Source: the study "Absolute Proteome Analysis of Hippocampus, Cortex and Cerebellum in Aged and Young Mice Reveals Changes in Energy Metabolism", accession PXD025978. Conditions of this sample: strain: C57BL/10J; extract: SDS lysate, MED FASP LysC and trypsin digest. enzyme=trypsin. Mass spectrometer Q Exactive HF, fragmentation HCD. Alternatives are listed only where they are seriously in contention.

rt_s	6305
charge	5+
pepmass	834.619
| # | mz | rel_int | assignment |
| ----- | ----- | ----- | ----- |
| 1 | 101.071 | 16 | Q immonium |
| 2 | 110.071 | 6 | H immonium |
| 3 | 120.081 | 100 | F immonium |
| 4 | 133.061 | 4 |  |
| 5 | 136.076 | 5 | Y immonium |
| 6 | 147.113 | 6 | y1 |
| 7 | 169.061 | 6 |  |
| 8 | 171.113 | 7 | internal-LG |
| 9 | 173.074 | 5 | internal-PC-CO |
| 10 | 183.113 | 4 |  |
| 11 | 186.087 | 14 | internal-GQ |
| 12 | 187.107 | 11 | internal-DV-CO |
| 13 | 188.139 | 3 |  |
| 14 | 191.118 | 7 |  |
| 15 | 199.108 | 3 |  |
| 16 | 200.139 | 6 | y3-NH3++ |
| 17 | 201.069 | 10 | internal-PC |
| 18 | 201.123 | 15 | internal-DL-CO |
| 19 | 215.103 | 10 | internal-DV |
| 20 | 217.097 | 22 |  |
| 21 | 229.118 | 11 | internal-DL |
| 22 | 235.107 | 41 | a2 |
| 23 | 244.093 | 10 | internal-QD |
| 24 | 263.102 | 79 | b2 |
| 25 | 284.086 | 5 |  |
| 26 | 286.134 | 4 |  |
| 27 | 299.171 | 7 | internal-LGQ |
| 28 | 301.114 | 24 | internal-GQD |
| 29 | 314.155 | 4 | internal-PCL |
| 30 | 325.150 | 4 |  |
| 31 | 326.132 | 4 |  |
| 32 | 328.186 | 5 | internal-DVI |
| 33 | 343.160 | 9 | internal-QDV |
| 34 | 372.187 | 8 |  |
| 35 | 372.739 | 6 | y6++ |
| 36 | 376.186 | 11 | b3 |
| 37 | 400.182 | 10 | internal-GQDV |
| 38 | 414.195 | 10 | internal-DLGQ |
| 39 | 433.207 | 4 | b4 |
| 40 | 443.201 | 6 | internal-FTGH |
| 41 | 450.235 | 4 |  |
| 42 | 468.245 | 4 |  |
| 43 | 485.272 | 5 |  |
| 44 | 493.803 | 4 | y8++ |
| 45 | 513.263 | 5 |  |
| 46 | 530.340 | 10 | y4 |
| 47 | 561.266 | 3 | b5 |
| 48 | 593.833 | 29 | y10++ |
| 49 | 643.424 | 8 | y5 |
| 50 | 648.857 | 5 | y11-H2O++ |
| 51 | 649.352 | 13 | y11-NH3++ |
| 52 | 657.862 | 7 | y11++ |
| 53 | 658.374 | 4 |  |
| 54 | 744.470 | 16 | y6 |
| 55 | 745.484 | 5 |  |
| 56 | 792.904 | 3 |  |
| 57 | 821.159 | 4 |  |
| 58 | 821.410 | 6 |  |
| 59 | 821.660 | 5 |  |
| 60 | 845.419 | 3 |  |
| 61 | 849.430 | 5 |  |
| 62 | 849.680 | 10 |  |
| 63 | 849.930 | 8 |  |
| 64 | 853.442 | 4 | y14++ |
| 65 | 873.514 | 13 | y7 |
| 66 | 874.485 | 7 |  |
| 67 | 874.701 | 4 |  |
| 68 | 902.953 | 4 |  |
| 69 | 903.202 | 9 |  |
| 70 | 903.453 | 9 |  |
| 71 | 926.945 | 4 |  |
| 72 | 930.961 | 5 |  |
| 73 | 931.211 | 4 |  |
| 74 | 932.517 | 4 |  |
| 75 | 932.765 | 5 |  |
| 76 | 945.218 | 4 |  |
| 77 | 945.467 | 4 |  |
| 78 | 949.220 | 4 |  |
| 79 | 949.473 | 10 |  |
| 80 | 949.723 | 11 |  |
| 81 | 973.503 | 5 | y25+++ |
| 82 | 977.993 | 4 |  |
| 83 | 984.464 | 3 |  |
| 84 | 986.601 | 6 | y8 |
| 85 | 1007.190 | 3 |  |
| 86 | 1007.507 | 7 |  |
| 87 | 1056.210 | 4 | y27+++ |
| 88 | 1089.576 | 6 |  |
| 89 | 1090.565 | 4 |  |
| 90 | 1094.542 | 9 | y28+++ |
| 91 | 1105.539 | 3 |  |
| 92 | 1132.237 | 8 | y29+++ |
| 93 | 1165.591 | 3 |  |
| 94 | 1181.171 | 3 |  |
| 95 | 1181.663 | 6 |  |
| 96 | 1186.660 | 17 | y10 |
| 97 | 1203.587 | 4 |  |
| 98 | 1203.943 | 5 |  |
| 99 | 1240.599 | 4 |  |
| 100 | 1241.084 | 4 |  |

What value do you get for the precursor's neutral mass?
M = (m/z − 1.00728) × 5 = 4168.059 Da.

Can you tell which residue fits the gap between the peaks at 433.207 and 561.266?
Gap 128.059: glutamine (Q), residue mass 128.059.

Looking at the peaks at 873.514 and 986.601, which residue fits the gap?
The two peaks differ by 113.087; this matches leucine or isoleucine (L/I), residue mass 113.084.

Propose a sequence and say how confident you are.
FDLGQDVIDFTGHALALYRTDDYLDQPCLETINRIK
Confidence in the match: very strong

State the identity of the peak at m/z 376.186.
Ion b3 is the peak at m/z 376.186: the first 3 residues (FDL), charge 1+.

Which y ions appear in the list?
y1, y4, y5, y6, y7, y8, y10, y11, y14, y25, y27, y28 and y29.